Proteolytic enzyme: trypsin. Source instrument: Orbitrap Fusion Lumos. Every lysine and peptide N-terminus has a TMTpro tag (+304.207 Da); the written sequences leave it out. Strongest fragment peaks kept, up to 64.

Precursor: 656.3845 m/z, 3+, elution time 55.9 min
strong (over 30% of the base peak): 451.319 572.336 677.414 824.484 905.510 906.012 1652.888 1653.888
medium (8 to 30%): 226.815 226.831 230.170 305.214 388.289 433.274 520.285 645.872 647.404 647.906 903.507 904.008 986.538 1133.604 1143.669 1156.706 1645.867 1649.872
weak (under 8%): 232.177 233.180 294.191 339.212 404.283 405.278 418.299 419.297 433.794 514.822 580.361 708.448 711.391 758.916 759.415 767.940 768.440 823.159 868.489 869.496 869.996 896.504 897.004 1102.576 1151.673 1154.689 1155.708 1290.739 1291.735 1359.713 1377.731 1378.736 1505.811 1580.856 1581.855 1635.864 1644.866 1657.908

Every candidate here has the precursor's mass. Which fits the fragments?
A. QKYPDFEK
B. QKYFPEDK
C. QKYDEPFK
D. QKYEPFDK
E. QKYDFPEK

E, i.e. QKYDFPEK. Matched b and y ions by option: 7 for A, 6 for B, 9 for C, 6 for D and 14 for E.

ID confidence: high, 99%
Fragment ions:
451.32 y1 +K
580.36 y2 +E
677.41 y3 +P
339.21 y3^2
824.48 y4 +F
1102.58 y6 +YD
767.94 y7^2 +K
433.27 b1 +Q
514.82 b3^2 +KY
1143.67 b4 +D
572.34 b4^2
1290.74 b5 +F
645.87 b5^2
758.92 b7^2 +PE
405.28 a1
305.21 intact tag
759.42 b7^2 M+1
768.44 y7^2 M+1
1291.74 b5 M+1